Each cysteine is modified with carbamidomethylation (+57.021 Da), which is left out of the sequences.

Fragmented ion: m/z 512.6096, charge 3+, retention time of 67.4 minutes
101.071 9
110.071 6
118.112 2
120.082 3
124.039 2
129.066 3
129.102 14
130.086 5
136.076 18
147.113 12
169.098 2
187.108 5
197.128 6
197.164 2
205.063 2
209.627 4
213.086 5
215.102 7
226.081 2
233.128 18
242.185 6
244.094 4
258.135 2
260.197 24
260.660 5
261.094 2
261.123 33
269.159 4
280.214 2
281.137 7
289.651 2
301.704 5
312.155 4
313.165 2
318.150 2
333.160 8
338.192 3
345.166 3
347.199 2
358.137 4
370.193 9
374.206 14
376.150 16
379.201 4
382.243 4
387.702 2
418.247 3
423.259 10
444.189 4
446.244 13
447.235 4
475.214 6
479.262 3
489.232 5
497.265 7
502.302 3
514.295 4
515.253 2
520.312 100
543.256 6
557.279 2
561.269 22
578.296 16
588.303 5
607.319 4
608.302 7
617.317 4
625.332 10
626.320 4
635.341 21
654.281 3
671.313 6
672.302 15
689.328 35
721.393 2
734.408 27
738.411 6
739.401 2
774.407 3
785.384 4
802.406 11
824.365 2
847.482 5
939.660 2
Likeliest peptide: KGM[Oxidation]LDQIVDPYLK (0.99)
Monoisotopic mass: 1534.8065 Da | Share of listed intensity explained: 79% | Order not shown by the fragments: K1-M3
Fragment assignments: 147.11 -> y1; 260.20 -> y2; 423.26 -> y3; 520.31 -> y4; 260.66 -> y4++; 635.34 -> y5; 734.41 -> y6; 847.48 -> y7; 333.16 -> b3; 446.24 -> b4; 561.27 -> b5; 281.14 -> b5++; 689.33 -> b6; 345.17 -> b6++; 802.41 -> b7; 557.28 -> b10++; 129.10 -> y1-H2O; 130.09 -> y1-NH3; 242.19 -> y2-H2O; 502.30 -> y4-H2O; 169.10 -> b2-NH3; 269.16 -> b3-CH4SO; 382.24 -> b4-CH4SO; 543.26 -> b5-H2O; 625.33 -> b6-CH4SO; 671.31 -> b6-H2O; 672.30 -> b6-NH3; 738.41 -> b7-CH4SO; 785.38 -> b7-NH3; 418.25 -> a4; 187.11 -> VD-CO internal; 205.06 -> GM[Oxidation] internal; 213.09 -> DP internal; 215.10 -> VD internal; 233.13 -> PY-CO internal; 244.09 -> DQ internal; 261.12 -> PY internal; 312.16 -> VDP internal; 318.15 -> GM[Oxidation]L internal; 374.21 -> PYL internal; 376.15 -> M[Oxidation]LD internal; 475.21 -> VDPY internal; 489.23 -> DPYL internal; 101.07 -> immonium Q; 136.08 -> immonium Y

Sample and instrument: enzyme=trypsin. The mass spectrometer used was Q Exactive HF, with HCD as the fragmentation method.